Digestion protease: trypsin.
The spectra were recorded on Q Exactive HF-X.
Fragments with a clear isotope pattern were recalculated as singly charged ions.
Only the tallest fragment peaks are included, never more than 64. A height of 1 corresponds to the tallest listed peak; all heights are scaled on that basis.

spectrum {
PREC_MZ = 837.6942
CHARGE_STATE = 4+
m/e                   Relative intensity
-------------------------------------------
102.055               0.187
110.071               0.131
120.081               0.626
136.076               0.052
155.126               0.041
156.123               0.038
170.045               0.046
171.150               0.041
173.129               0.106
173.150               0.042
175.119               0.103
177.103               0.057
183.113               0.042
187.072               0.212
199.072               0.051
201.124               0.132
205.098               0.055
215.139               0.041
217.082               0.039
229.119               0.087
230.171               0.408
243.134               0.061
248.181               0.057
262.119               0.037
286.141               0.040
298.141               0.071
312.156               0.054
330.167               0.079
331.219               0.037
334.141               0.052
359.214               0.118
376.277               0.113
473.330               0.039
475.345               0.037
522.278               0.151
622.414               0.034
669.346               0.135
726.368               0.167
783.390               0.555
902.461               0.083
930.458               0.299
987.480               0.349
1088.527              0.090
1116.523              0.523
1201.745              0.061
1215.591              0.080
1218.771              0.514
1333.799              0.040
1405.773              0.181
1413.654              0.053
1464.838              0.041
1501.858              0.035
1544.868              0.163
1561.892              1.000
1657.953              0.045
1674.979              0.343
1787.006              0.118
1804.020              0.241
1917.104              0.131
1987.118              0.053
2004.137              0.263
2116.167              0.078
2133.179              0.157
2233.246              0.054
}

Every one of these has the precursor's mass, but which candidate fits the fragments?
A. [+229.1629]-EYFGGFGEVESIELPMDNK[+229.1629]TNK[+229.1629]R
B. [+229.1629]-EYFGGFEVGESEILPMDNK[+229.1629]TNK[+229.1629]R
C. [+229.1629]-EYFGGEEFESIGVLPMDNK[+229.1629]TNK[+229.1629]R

A, i.e. [+229.1629]-EYFGGFGEVESIELPMDNK[+229.1629]TNK[+229.1629]R.

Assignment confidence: 0.99
Peak annotations: y9 = 1561.892; imm. F = 120.081; b5 = 783.390; b8 = 1116.523; y6 = 1218.771; cleaved tag = 230.171; b7 = 987.480; y10 = 1674.979; b6 = 930.458; y13 = 2004.137; y11 = 1804.020; internal GE = 187.072; imm. E = 102.055; b4 = 726.368; y9-NH3 = 1544.868; y14 = 2133.179; b2 = 522.278; b3 = 669.346; internal SI = 201.124; y12 = 1917.104; b1 = 359.214; y11-NH3 = 1787.006; internal SI-CO = 173.129; y1 = 175.119; a8 = 1088.527; internal EV = 229.119; a6 = 902.461; b9 = 1215.591; internal ESI = 330.167; y14-NH3 = 2116.167; y6-NH3 = 1201.745; internal IE = 243.134; internal FG-CO = 177.103; internal FG = 205.098; internal ESI-H2O = 312.156; b11-H2O = 1413.654; y13-NH3 = 1987.118; imm. Y = 136.076; internal FGE = 334.141; internal ES-H2O = 199.072; y10-NH3 = 1657.953; internal SI-H2O = 183.113; y8 = 1464.838; internal IE-CO = 215.139; internal GEV = 286.141; y7 = 1333.799; internal ES = 217.082; internal FGG = 262.119; a1 = 331.219